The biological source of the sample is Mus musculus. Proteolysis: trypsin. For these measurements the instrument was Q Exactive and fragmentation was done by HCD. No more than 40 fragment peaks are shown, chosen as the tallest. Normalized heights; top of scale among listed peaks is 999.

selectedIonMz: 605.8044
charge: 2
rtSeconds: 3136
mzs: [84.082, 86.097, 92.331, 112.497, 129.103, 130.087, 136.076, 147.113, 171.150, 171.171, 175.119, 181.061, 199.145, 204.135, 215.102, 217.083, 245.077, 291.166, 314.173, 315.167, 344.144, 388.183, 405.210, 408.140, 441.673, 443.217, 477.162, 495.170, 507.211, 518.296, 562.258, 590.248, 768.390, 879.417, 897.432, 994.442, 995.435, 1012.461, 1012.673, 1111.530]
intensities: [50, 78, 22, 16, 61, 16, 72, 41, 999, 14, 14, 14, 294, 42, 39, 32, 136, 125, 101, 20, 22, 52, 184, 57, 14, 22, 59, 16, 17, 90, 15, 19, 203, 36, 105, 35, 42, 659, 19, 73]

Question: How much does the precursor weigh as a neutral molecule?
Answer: 1209.594 Da, obtained as 2 × (m/z − 1.00728).

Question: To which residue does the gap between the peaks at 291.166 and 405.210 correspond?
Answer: For a gap of 114.044, the match is asparagine (N), with residue mass 114.043.

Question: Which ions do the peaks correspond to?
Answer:
| m/z | ion |
|---|---|
| 147.11 | y1 +K |
| 204.14 | y2 +G |
| 291.17 | y3 +S |
| 405.21 | y4 +N |
| 518.30 | y5 +L |
| 768.39 | y7 +YS |
| 897.43 | y8 +E |
| 1012.46 | y9 +D |
| 1111.53 | y10 +V |
| 199.15 | b2 +VV |
| 314.17 | b3 +D |
| 443.22 | b4 +E |
| 129.10 | y1-H2O |
| 130.09 | y1-NH3 |
| 388.18 | y4-NH3 |
| 879.42 | y8-H2O |
| 994.44 | y9-H2O |
| 995.44 | y9-NH3 |
| 171.15 | a2 |
| 215.10 | VD internal |
| 217.08 | DE-CO internal |
| 245.08 | DE internal |
| 315.17 | SLN internal |
| 344.14 | VDE internal |
| 408.14 | DEY internal |
| 495.17 | DEYS internal |
| 507.21 | VDEY internal |
| 84.08 | imm K-NH3 |
| 86.10 | imm L/I |
| 136.08 | imm Y |

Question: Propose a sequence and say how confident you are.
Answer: VVDEYSLNSGK
Confidence: very strong, 99%

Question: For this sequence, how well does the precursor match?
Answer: The calculated value is m/z 605.8011, and the resulting error is +5.4 ppm.